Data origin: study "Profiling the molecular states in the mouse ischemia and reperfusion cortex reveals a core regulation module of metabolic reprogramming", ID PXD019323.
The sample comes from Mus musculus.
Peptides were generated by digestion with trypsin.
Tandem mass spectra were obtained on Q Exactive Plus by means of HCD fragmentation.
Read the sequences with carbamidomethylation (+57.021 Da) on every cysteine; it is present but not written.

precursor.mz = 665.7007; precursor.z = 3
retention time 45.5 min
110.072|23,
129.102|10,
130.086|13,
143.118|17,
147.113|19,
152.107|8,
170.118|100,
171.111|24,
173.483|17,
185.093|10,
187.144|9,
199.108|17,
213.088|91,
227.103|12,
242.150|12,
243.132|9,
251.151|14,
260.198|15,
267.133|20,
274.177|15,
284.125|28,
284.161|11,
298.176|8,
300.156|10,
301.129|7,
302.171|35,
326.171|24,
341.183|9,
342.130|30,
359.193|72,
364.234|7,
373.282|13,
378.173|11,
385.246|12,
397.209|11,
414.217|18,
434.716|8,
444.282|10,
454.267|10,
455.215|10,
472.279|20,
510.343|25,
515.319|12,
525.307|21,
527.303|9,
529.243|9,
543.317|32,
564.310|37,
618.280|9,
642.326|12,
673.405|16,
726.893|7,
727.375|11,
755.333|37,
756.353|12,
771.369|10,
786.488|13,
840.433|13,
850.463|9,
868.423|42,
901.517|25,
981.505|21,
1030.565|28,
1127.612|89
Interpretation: SK[hydroxyisobutyryl]GLAPDLPEDLYHLIK [fairly confident, 90%]
Chemical formula: C92H147N21O28 | Cleavages seen: 13 of 16 | Organism: Mus musculus | Stretches of unproven order: S1-K2, P6-L8
Fragment annotation:
110.072 → immonium H
129.102 → y1-H2O
130.086 → y1-NH3
147.113 → y1
185.093 → internal PD-CO
187.144 → y3^2
199.108 → internal PE-CO
213.088 → internal PD
227.103 → internal PE
242.150 → internal GLA
251.151 → internal HL
260.198 → y2
274.177 → a2
284.125 → internal APD
284.161 → b2-H2O
301.129 → internal YH
302.171 → b2
326.171 → internal PDL
341.183 → b3-H2O
342.130 → internal PED
359.193 → b3
364.234 → internal HLI
373.282 → y3
385.246 → internal K[hydroxyisobutyryl]GL
397.209 → internal LAPD
414.217 → internal LYH
444.282 → a4
454.267 → b4-H2O
455.215 → internal DLPE
472.279 → b4
510.343 → y4
515.319 → a5
525.307 → b5-H2O
527.303 → internal LYHL
529.243 → internal DLYH
543.317 → b5
564.310 → y9^2
618.280 → internal PEDLY
673.405 → y5
726.893 → y12^2
755.333 → internal PEDLYH
786.488 → y6
850.463 → b8-H2O
901.517 → y7
1030.565 → y8
1127.612 → y9